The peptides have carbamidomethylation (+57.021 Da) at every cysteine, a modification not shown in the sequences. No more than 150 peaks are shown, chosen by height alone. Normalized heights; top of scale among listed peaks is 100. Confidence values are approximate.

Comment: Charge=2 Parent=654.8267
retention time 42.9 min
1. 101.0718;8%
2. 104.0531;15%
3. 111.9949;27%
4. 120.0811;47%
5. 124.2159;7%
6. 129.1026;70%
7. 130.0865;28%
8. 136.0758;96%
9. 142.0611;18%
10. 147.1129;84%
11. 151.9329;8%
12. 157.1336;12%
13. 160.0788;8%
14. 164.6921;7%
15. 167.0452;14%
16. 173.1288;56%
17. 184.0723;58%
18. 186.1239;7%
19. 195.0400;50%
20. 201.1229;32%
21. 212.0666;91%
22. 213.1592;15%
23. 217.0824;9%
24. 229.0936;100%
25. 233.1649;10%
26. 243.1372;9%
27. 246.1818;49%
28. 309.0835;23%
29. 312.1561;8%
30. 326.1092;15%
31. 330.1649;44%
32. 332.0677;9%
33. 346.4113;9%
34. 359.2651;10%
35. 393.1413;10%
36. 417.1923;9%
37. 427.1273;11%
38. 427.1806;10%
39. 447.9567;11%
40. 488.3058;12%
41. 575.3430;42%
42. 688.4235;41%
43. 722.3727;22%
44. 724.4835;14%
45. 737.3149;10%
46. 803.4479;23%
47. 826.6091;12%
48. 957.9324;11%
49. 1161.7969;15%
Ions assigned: y1 147.1129; y2 246.1818; y3 359.2651; y4 488.3058; y5 575.3430; y6 688.4235; y7 803.4479; b2 229.0936; y1-H2O 129.1026; y1-NH3 130.0865; b2-NH3 212.0666; b3-NH3 326.1092; internal-IS-CO 173.1288; internal-IS 201.1229; internal-IV 213.1592; internal-SE 217.0824; internal-ISE-H2O 312.1561; internal-ISE 330.1649; internal-NYD 393.1413; imm(Y) 136.0758
Candidate peptides:
1. NNNYDISEIVK	firm, 99%
Chemical formula: C56H89N15O21 | Precursor error: +2.4 ppm | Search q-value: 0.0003 | Measured neutral mass: 1307.639 Da

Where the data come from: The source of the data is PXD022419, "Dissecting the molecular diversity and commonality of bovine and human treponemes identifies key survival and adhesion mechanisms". Conditions of this sample: organism: Treponema pedis; material: cell pellet. The proteins underwent trypsin digestion. Which instrument? Q Exactive.